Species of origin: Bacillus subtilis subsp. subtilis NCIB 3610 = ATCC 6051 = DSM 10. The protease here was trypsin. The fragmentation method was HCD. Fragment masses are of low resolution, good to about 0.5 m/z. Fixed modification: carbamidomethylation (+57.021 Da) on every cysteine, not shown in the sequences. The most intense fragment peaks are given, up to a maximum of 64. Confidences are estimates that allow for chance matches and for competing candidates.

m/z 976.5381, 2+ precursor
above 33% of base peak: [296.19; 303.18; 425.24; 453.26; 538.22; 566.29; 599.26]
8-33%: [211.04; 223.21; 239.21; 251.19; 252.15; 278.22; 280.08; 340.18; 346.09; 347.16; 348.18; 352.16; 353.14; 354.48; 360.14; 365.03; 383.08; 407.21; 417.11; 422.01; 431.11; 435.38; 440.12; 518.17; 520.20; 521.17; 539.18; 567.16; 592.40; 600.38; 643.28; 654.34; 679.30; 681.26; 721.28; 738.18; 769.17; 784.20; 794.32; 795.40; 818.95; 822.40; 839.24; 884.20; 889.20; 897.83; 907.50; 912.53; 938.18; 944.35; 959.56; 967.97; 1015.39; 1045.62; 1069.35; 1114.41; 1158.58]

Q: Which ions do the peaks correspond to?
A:
  360.14 y3 +NVK
  431.11 y4 +A
  599.26 y6 +PA
  944.35 y9 +CGK
  1045.62 y10 +T
  1158.58 y11 +L
  818.95 y15^2+
  453.26 b4
  566.29 b5 +I
  679.30 b6 +L
  794.32 b7 +D
  907.50 b8 +L
  425.24 a4
  538.22 a5
  567.16 b5 isotope
  600.38 y6 isotope
  795.40 b7 isotope

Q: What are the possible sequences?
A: LTTHILDLTCGKPAANVK (confidence 0.99)

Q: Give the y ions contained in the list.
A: y3, y4, y6, y9, y10, y11 and y15.

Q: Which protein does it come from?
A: 5-hydroxyisourate hydrolase (pucM, O32142), residues 4 to 21.

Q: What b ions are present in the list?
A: b4, b5, b6, b7 and b8.